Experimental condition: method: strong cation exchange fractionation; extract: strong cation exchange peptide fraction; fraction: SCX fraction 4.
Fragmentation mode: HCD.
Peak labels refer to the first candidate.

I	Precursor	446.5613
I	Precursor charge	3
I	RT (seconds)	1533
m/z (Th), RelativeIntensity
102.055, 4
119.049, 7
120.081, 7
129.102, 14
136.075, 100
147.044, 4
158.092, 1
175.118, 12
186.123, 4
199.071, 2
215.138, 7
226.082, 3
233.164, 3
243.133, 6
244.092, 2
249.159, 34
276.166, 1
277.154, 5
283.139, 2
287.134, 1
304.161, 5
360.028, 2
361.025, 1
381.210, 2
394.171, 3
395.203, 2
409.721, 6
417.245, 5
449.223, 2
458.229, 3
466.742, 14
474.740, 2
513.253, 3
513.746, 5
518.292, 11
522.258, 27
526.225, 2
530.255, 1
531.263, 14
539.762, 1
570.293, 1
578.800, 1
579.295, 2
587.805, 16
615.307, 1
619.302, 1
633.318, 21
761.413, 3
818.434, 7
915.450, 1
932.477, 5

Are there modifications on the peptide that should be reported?
No.

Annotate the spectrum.
mz,ion
102.055,imm. E
136.075,imm. Y
158.092,y1-NH3
175.118,y1
186.123,int. GK
215.138,int. TL
226.082,int. EN-H2O
243.133,int. LE
244.092,int. EN
249.159,a2
277.154,b2
287.134,y2-NH3
304.161,y2
381.210,y6^2+
409.721,y7^2+
417.245,y3
458.229,y8-NH3^2+
466.742,y8^2+
518.292,y4
522.258,y9-H2O^2+
531.263,y9^2+
578.800,y10-H2O^2+
579.295,y10-NH3^2+
587.805,y10^2+
615.307,y5-H2O
633.318,y5
761.413,y6
818.434,y7
915.450,y8-NH3
932.477,y8

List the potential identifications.
#1 YLENGKDTLER	99%

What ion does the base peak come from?
m/z 136.075 is identified as imm. Y, representing the immonium ion of tyrosine.